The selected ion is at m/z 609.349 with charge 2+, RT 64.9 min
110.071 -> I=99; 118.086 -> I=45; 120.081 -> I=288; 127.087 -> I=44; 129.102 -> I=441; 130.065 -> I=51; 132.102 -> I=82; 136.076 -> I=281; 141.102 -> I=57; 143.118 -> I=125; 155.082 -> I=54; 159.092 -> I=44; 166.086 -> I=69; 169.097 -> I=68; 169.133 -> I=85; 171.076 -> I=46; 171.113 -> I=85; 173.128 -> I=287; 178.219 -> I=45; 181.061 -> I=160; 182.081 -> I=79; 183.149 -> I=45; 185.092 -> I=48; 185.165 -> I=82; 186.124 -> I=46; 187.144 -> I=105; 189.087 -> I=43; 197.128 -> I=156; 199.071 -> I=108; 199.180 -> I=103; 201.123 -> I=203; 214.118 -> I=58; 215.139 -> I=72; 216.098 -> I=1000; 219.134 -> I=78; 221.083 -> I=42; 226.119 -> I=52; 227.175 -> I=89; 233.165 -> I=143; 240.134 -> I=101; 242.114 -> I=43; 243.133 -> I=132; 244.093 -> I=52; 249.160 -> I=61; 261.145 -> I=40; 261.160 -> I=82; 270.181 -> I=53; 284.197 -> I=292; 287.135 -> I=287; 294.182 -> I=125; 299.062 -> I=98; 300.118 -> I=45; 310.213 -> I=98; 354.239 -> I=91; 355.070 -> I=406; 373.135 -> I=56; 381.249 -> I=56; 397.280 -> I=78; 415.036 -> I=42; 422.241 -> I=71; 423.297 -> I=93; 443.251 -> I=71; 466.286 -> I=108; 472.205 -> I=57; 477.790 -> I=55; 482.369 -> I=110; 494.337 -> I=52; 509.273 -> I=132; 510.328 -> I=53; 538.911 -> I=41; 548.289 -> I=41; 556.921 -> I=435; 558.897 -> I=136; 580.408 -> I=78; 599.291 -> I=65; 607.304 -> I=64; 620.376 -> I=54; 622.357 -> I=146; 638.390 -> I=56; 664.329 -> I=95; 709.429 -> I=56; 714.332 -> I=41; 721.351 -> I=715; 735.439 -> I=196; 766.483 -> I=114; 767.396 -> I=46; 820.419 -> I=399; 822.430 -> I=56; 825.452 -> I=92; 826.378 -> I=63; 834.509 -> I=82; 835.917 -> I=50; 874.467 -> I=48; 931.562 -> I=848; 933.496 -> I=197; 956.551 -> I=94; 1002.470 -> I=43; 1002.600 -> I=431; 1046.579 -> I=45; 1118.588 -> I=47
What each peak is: {"y1": 166.09, "y2": 294.18, "y3": 422.24, "y4": 509.27, "y5": 622.36, "y6": 735.44, "y7": 834.51, "y8": 931.56, "y8^2": 466.29, "y9": 1002.60, "b2": 216.10, "b3": 287.14, "b7": 709.43, "b2-NH3": 199.07, "int. PVL": 310.21, "int. APVL": 381.25, "int. PVLL": 423.30, "int. PVLLS": 510.33, "int. PVLLSQ": 638.39, "imm F": 120.08}
Candidate: SQAPVLLSQKF (99%)
Modified residues: none
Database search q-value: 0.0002
Protein: Probable ATP-dependent RNA helicase DDX60 (DDX60, Q8IY21)
Location: 1619-1629
Order taken from the database: S1-Q2

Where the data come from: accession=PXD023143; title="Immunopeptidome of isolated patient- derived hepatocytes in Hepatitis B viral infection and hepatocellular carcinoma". Sample origin: Homo sapiens. Conditions of this sample: extract: HLA-I bound peptides (immunoprecipitation). Proteolytic digestion was not part of the sample preparation. Peptides were fragmented with HCD and the spectra were recorded on Orbitrap Fusion Lumos.